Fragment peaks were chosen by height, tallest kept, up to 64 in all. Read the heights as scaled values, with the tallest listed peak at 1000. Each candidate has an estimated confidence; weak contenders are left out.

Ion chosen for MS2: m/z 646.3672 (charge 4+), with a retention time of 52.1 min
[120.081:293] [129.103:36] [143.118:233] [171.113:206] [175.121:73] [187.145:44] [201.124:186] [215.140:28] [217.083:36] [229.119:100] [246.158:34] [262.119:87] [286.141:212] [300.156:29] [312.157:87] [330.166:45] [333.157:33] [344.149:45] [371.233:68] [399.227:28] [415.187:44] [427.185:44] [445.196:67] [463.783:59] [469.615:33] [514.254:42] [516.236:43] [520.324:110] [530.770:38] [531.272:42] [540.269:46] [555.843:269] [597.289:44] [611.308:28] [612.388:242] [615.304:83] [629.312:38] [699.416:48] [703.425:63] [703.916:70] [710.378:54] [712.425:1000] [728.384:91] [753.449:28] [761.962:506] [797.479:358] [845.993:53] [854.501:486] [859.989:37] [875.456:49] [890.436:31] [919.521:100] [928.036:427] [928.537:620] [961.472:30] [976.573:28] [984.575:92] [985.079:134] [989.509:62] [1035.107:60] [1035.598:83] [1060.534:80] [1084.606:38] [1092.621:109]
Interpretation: VADIDTLFNAVEALALARPLKGER
Reliability: confident
Mods: none
Monoisotopic mass: 2581.4228 Da
Matched intensity: 92%
Cleavages seen: 16 of 23
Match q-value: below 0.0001
Species: Nitratidesulfovibrio vulgaris
Neutral mass: 2581.440 Da
Interpreted peaks:
- y1, 175.121
- y6, 699.416
- y8++, 463.783
- y9++, 520.324
- y10++, 555.843
- y11++, 612.388
- y13++, 712.425
- y14++, 761.962
- y15++, 797.479
- y16++, 854.501
- y17++, 928.036
- y18++, 984.575
- y19++, 1035.107
- y20++, 1092.621
- b2, 171.113
- b3, 286.141
- b4, 399.227
- b5, 514.254
- b6, 615.304
- b7, 728.384
- b8, 875.456
- b9, 989.509
- b10, 1060.534
- y13-H2O++, 703.425
- y13-NH3++, 703.916
- y14-NH3++, 753.449
- y16-NH3++, 845.993
- y17-NH3++, 919.521
- b6-H2O, 597.289
- b7-H2O, 710.378
- a2, 143.118
- a4, 371.233
- int TL-CO, 187.145
- int DI-CO, 201.124
- int TL, 215.140
- int DT, 217.083
- int DI, 229.119
- int FN, 262.119
- int ADI, 300.156
- int IDT-H2O, 312.157
- int IDT, 330.166
- int FNA, 333.157
- int DID, 344.149
- int ADID, 415.187
- int DIDT, 445.196
- imm. F, 120.081
- y17++ isotope, 928.537
- y18++ isotope, 985.079

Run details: The study's record names Nitratidesulfovibrio vulgaris str. Hildenborough and Methanococcus maripaludis S2. The sample: material: whole cells; medium: CCMA medium, anaerobic, 37 °C; time: stationary phase. Protease: trypsin. Spectra were recorded on Orbitrap Exploris 480 using HCD fragmentation.